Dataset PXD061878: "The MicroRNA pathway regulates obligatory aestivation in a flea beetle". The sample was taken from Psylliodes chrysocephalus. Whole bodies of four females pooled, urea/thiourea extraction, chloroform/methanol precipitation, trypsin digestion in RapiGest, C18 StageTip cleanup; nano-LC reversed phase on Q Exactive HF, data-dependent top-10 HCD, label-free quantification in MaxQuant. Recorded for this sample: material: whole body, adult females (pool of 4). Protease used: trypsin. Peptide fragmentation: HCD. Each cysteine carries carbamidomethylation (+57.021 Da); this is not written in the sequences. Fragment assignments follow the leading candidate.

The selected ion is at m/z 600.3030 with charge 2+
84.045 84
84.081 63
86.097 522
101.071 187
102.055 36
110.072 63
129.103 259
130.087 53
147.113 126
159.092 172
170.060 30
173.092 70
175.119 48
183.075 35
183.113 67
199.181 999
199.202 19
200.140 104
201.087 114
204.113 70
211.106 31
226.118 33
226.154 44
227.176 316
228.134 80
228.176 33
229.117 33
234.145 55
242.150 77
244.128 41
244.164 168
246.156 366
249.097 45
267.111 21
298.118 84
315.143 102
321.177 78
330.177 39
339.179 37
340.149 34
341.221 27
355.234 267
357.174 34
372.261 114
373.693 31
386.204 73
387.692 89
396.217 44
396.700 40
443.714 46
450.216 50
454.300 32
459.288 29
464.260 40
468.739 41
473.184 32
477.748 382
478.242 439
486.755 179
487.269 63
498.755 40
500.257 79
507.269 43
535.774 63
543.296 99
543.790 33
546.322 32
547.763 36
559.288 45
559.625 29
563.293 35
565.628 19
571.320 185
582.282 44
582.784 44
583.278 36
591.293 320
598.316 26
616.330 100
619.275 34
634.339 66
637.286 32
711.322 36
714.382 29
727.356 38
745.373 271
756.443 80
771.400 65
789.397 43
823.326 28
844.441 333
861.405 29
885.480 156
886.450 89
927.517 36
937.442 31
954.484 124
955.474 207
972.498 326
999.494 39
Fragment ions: 147.113: y1 +K, 234.145: y2 +S, 321.177: y3 +S, 450.216: y4 +E, 563.293: y5 +I, 634.339: y6 +A, 771.400: y7 +H, 386.204: y7^2, 443.714: y8^2 +D, 999.494: y9 +L, 500.257: y9^2, 535.774: y10^2 +A, 201.087: b2 +EA, 637.286: b6, 129.103: y1-H2O, 130.087: y1-NH3, 616.330: y6-H2O, 183.075: b2-H2O, 619.275: b6-H2O, 861.405: b8-H2O, 102.055: a1, 173.092: a2, 591.293: precursor-H2O^2, 84.045: imm. E-H2O, 84.081: imm. K-NH3, 86.097: imm. L/I, 110.072: imm. H
Top candidate: EALDHAIESSK (0.90)
Theoretical neutral mass: 1198.5830 Da
Mass error: +7.1 ppm
Bonds covered: 10 of 10
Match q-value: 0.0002
Observed mass: 1198.591 Da
Order not shown by the fragments: none